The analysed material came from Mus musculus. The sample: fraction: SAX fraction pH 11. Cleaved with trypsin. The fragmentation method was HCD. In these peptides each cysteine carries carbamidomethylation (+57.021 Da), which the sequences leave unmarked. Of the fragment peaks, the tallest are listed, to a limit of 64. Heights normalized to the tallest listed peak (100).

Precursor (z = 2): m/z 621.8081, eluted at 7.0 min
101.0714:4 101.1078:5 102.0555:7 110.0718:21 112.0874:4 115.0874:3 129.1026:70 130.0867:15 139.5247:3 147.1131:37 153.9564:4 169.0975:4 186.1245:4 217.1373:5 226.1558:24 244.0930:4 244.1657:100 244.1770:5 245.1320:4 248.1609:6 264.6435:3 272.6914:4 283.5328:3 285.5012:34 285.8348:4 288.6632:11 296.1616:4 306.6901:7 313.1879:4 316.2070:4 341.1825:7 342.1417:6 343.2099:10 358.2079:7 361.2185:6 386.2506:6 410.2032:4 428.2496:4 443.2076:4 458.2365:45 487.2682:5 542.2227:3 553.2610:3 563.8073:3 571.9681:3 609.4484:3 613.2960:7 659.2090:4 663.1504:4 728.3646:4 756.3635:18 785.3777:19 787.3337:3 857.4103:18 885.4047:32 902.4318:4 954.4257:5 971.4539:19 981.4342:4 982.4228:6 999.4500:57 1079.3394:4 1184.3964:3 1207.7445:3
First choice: VSRDPSNENPK [0.99]
Molecular formula: C50H83N17O20
Theoretical neutral mass: 1241.6000 Da
Precursor error: +1.3 ppm
Backbone bonds with an ion: 6 of 10
Protein: Antiviral innate immune response receptor RIG-I (Rigi, Q6Q899)
Position in protein: 601-611
Measured neutral mass: 1241.602 Da
Residues the ladder does not order: V1-R3, P5-N7
What each peak is: y2 (244.1657), y1-H2O (129.1026), b9 (999.4500), b4 (458.2365), y1 (147.1131), b8 (885.4047), y2-H2O (226.1558), a9 (971.4539), y7 (785.3777), a8 (857.4103), b7 (756.3635), y1-NH3 (130.0867), b3 (343.2099), y3 (358.2079), y3-NH3 (341.1825), immonium E (102.0555), prec-NH3²⁺ (613.2960), b9-NH3 (982.4228), immonium K (101.1078), a7 (728.3646), b9-H2O (981.4342), b2-H2O (169.0975), b8²⁺ (443.2076), NE internal (244.0930), immonium R-NH3 (112.0874), PSNEN internal (542.2227)